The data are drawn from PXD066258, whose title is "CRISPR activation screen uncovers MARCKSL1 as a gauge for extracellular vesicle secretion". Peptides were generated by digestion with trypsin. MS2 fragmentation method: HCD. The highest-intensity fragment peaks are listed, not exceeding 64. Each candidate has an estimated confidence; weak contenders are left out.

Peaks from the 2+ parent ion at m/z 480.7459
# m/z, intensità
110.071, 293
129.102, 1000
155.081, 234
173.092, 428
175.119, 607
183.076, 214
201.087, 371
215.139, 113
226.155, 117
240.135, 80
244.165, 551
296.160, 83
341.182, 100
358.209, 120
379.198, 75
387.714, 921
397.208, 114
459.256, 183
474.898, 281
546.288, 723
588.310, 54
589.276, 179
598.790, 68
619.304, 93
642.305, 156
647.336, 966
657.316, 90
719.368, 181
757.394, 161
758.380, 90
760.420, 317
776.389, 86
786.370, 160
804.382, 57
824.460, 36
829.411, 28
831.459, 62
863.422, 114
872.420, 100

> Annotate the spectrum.
110.071 -> imm H, 173.092 -> a2, 175.119 -> y1, 183.076 -> b2-H2O, 201.087 -> b2, 296.160 -> b3-H2O, 397.208 -> b4-H2O, 546.288 -> y4, 647.336 -> y5, 760.420 -> y6, 786.370 -> b7, 831.459 -> y7

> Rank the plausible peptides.
- EALTHSFR (prob. 0.95)

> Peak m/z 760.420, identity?
The peak at m/z 760.420 is y6: the last 6 residues (LTHSFR), charge 1+.